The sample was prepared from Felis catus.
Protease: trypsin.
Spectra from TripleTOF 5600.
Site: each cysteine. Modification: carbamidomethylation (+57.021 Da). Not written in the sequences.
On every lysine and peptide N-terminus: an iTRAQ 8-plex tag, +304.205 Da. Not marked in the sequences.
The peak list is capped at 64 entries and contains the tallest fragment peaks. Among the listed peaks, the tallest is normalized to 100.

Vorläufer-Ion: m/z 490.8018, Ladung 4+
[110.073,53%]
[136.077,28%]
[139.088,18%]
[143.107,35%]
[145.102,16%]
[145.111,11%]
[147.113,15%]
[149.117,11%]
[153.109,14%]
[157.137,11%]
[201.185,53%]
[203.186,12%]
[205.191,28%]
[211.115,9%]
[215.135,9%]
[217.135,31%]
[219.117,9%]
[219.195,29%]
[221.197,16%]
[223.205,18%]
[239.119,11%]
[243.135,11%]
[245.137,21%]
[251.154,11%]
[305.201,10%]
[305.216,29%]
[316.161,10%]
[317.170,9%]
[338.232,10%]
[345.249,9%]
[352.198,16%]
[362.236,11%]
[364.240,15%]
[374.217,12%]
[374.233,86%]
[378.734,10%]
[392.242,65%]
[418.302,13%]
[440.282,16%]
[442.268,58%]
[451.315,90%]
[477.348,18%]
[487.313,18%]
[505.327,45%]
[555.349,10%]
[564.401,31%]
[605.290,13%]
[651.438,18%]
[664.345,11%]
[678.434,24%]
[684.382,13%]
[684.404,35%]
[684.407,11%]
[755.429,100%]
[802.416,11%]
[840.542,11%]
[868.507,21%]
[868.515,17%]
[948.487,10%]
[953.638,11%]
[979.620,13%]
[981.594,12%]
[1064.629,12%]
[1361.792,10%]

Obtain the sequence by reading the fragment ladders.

Charge 4+ and m/z 490.8018 put the neutral mass of the precursor at 1959.178 Da.

Stepping through the y ions from the C-terminus, beginning from water plus a proton (19.018):
y1 451.315: +432.297 = K(+304.21)
y2 564.401: +113.086 = L/I
y3 651.438: +87.037 = S
y? 979.620: +328.182 = an unread stretch
From the last y ion up to MH+: 980.57 = an unread stretch

b series, reading in from the N-terminus, initial value a proton (1.007):
b1 442.268: +441.261 = H with the terminal +304.21
b2 555.349: +113.081 = L/I
b3 684.404: +129.055 = E
b4 755.429: +71.025 = A
b5 868.515: +113.086 = L/I
b6 981.594: +113.079 = L/I

Together the steps give HLEALL{328.182}SLK, with each open stretch written as its mass. L is written for L/I.

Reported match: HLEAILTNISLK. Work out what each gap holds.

328.182: TNI, 328.175 by calculation
The peptide's calculated mass is 1959.198 Da.

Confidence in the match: near certain, 99%
Explained peaks: 755.43 [b4], 451.32 [y1], 442.27 [b1], 110.07 [Imm-H], 684.40 [b3], 564.40 [y2], 651.44 [y3], 868.52 [b5], 979.62 [y6], 1064.63 [b7-H2O], 981.59 [b6], 555.35 [b2]